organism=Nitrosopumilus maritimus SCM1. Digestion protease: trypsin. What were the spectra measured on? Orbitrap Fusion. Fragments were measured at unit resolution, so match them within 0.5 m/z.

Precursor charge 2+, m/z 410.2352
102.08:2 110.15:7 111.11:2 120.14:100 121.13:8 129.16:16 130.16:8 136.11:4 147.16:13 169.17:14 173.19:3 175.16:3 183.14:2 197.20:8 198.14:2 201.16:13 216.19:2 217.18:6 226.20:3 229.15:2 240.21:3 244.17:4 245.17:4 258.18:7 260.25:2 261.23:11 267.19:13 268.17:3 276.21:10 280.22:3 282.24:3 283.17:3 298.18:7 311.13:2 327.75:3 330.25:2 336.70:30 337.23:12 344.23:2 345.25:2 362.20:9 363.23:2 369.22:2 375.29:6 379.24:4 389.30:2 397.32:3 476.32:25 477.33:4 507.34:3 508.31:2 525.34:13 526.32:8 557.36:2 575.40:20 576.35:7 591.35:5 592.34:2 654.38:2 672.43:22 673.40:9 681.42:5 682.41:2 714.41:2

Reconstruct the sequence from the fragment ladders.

The 2+ precursor at m/z 410.2352 corresponds to a neutral mass of 818.456 Da.

The y-ion series, read from the C-terminus, with a start of 19.018 (water plus a proton):
y1 147.16: +128.14 = K/Q
y2 276.21: +129.05 = E
y3 375.29: +99.08 = V
y4 476.32: +101.03 = T
y5 575.40: +99.08 = V
y6 672.43: +97.03 = P
Subtract the last y ion from the whole peptide (MH+): 147.03 = F

b series | from N-terminus | start H+ (1.007):
b2 245.17: +244.16 = tentatively D + E, or F + P, or L/I + M, or M(+15.99) + P, order unknown
b3 344.23: +99.06 = V
b ion 673.40: +329.17 = unidentified residues
Taking water and the last b ion from MH+ leaves 128.05 = K/Q

This spectrum was matched to FPVTVEK, which has a computed mass of 818.454 Da. The masses do not tell K from Q, so that choice is not read from the ladders.

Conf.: 0.99
Labelled peaks: 129.16 y1-H2O; 147.16 y1; 217.18 a2; 245.17 b2; 258.18 y2-H2O; 276.21 y2; 336.70 y6++; 344.23 b3; 375.29 y3; 476.32 y4; 477.33 y4 13C; 557.36 y5-H2O; 575.40 y5; 576.35 y5 13C; 672.43 y6; 673.40 b6